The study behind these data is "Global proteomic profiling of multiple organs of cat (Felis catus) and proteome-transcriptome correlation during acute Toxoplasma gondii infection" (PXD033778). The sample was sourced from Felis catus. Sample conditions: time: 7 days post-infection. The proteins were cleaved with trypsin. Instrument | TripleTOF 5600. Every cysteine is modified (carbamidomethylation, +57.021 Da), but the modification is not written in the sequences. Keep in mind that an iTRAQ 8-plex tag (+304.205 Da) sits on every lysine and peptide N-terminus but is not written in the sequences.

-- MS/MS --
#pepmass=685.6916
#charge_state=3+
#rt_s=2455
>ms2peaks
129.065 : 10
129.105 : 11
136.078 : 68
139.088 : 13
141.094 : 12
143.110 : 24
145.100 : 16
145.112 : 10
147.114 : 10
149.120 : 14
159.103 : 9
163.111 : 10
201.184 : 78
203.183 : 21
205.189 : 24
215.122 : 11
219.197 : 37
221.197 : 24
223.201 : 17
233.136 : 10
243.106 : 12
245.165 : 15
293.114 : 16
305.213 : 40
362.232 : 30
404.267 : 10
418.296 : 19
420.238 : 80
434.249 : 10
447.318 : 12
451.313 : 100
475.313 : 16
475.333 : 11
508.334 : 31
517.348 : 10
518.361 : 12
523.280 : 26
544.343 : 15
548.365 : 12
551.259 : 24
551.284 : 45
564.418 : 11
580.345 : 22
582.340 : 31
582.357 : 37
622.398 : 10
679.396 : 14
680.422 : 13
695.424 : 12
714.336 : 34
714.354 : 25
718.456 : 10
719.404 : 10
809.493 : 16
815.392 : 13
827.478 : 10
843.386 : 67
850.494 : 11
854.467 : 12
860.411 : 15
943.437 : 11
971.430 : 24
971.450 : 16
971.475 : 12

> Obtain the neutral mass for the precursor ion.
In daltons, 2054.053, from (m/z − 1.00728) × 3.

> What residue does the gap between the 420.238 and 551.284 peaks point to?
Taking the difference yields 131.046, in agreement with methionine (M), residue mass 131.040.

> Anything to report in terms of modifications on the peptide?
None to report.

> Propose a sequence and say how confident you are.
DMYEQFQNIMK
Confidence: 0.90

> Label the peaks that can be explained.
Y immonium 136.078
cleaved tag 305.213
b1+ 420.238
y1+ 451.313
a2+ 523.280
b2+ 551.284
y2+ 582.357
b3+ 714.336
y4+ 809.493
a4+ 815.392
b4+ 843.386
b5+ 971.450

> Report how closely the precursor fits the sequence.
That is an error of +5.0 ppm, since the calculated m/z is 685.6882.

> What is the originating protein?
Signal recognition particle 54 kDa protein (SRP54, A0ABI7X0U8), residues 353 to 363.

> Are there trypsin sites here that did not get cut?
No site was missed.